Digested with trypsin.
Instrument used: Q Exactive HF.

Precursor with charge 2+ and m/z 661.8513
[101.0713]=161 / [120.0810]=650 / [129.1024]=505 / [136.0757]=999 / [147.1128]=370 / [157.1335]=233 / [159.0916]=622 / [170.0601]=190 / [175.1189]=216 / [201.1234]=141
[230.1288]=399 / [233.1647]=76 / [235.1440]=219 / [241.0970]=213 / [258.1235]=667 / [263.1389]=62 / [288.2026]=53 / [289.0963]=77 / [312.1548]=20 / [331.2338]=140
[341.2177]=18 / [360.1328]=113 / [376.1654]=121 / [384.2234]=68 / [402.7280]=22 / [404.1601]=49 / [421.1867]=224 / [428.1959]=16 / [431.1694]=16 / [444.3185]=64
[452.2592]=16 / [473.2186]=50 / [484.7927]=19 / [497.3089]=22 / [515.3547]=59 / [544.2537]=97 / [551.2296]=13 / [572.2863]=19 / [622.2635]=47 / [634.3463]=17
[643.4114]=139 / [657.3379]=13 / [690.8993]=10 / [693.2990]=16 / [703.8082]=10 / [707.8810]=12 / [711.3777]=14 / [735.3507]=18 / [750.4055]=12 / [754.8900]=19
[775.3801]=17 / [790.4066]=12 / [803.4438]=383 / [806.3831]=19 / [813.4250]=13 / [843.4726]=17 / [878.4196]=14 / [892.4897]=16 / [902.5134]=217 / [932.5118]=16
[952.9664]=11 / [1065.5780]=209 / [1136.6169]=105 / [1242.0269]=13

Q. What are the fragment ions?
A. 147.1128 = y1 +K; 331.2338 = y3 +AI; 444.3185 = y4 +I; 515.3547 = y5 +A; 643.4114 = y7 +GA; 803.4438 = y8 +C(+57.02); 902.5134 = y9 +V; 1065.5780 = y10 +Y; 1136.6169 = y11 +A; 258.1235 = b2 +WA; 421.1867 = b3 +Y; 129.1024 = y1-H2O; 230.1288 = a2; 235.1440 = internal YV-CO; 263.1389 = internal YV; 289.0963 = internal C(+57.02)GA; 360.1328 = internal C(+57.02)GAA; 136.0757 = imm. Y; 159.0916 = imm. W

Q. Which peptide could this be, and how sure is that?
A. WAYVC(+57.02)GAAIAIK
Probability correct: 0.99